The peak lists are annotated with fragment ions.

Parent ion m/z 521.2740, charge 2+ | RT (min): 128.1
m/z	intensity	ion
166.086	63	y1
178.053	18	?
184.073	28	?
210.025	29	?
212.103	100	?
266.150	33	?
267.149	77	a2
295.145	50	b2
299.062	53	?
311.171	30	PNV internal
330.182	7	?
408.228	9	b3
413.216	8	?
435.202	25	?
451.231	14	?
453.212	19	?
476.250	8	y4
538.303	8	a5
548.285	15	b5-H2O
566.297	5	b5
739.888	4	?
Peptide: FFISAPNVF (confidence 99%)
PTMs: none | Protein: Complement C4 (LOC106573398, A0ABM3EVL7) | Location: 24-32 | Protein's organism: Salmo salar | Precursor neutral mass: 1040.533 Da | Termini: one end was not made by the enzyme | Order not fixed by the main ion series: S4-A5, P6-V8

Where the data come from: Sample: Salmo salar. The sample: material: blood plasma. Digestion enzyme: trypsin. Mass spectrometer used: Q Exactive.